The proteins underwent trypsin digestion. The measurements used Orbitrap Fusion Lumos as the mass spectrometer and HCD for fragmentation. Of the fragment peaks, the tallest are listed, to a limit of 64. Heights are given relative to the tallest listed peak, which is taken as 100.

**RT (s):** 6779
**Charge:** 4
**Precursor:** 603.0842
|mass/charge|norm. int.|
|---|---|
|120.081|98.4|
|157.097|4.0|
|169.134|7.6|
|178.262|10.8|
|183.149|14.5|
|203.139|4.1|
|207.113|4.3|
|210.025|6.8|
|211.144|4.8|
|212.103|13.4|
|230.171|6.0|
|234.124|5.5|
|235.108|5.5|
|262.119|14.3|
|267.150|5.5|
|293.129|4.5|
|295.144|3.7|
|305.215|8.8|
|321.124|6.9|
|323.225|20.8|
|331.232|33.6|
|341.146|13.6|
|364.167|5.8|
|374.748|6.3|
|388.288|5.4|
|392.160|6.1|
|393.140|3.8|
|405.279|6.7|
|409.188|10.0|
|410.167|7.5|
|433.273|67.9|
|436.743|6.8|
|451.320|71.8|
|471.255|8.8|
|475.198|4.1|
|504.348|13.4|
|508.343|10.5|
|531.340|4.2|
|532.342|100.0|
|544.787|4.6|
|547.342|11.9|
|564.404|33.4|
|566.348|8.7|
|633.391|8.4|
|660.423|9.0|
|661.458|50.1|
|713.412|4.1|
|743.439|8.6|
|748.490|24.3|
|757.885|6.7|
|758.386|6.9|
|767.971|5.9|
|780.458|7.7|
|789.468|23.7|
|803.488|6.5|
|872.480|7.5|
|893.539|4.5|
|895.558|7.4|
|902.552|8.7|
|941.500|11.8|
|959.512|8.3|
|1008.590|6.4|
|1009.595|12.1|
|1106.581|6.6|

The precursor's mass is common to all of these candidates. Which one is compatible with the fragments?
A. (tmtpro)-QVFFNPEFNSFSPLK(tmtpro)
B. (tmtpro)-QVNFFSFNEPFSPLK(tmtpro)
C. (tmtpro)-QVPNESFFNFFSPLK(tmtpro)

C = (tmtpro)-QVPNESFFNFFSPLK(tmtpro). Matched ions (b and y): 9 for A, 9 for B and 13 for C.

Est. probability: 0.99
Annotation:
120.08 F immonium
183.15 internal PL-CO
207.11 internal SF-CO
211.14 internal PL
212.10 internal PN
234.12 internal FN-CO
235.11 internal SF
262.12 internal FN
267.15 internal FF-CO
295.14 internal FF
305.22 whole tag
331.23 y3++
341.15 internal PNE
374.75 y4++
405.28 a1
409.19 internal FFN
433.27 b1
451.32 y1
504.35 a2
532.34 b2
564.40 y2
661.46 y3
743.44 b4
748.49 y4
872.48 b5
895.56 y5
941.50 b6-H2O
959.51 b6
1106.58 b7